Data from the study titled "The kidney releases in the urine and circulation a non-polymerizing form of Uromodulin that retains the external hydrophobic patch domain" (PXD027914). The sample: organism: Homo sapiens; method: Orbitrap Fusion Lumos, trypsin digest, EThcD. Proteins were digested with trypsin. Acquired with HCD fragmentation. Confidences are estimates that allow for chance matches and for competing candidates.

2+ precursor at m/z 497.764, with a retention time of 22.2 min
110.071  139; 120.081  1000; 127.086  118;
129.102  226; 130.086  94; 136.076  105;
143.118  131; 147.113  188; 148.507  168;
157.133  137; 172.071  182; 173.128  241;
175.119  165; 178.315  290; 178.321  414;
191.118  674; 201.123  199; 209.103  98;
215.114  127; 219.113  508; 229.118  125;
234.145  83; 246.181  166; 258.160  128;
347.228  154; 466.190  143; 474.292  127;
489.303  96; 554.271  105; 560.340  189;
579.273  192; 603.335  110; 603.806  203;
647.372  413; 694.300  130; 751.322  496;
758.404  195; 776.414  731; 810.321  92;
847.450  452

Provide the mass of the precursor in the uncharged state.
Mass (neutral) 993.513 Da, computed as (m/z − 1.00728) × 2.

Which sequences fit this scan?
FAESAAATVK - 99%

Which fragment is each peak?
- immonium F, 120.081
- y8, 776.414
- a2, 191.118
- b2, 219.113
- y9, 847.450
- y7, 647.372
- int TV-CO, 173.128
- y1-H2O, 129.102
- int TV, 201.123
- y8-H2O, 758.404
- y6, 560.340
- y1, 147.113
- y2, 246.181
- y3, 347.228
- y5, 489.303
- y1-NH3, 130.086

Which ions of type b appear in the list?
b2.

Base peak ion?
The peak at m/z 120.081 comes from immonium F, that is, the immonium ion of phenylalanine.